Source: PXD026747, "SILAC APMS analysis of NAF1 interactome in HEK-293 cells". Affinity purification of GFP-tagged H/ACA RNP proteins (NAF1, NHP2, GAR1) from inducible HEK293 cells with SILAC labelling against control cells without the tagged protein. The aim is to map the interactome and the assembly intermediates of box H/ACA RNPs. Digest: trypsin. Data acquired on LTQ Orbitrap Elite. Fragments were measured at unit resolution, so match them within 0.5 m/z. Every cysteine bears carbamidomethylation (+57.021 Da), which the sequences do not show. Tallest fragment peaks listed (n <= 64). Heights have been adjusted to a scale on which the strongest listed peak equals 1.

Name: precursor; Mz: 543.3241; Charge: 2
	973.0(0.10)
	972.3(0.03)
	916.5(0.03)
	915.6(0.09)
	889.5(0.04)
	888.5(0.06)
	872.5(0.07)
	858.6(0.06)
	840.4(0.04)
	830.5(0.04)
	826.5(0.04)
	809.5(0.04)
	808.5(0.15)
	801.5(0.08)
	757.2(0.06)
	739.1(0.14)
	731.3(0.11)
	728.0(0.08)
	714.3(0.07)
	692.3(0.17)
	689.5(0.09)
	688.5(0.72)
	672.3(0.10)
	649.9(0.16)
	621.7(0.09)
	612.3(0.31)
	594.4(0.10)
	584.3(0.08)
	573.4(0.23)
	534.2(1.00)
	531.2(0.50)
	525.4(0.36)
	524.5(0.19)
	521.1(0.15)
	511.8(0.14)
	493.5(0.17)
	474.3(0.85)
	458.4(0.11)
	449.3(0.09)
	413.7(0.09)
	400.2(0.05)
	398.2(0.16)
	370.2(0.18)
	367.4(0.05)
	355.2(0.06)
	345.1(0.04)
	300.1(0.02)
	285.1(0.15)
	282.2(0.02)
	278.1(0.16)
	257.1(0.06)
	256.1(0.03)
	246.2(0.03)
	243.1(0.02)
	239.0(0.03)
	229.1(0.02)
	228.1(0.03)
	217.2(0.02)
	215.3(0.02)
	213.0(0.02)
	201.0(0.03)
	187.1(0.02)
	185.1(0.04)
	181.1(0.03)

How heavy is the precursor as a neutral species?
M = (m/z − 1.00728) × 2 = 1084.634 Da.

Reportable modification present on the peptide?
Yes, the peptide carries a heavy SILAC label on R11.

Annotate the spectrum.
181.1  y1+
278.1  y2+
474.3  y4+
573.4  y5+
688.5  y6+
801.5  y7+
858.6  y8+
915.6  y9+
458.4  y9++
228.1  b3+
285.1  b4+
398.2  b5+
612.3  b7+
808.5  b9+
449.3  y9-H2O++
594.4  b7-H2O+
257.1  a4+
370.2  a5+
534.2  parent-H2O++
689.5  y6+ isotope
809.5  b9+ isotope
916.5  y9+ isotope

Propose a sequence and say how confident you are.
IGGGIDVPVPR(+6.02)
Assignment confidence: high, 99%

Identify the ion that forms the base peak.
The ion parent-H2O++ accounts for m/z 534.2: the whole peptide after loss of water.

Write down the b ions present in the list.
b3, b4, b5, b7 and b9.

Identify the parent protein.
Far upstream element-binding protein 2 (KHSRP, Q92945), residues 321 to 331.

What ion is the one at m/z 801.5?
m/z 801.5 represents y7+, namely the last 7 residues (IDVPVPR), charge 1+.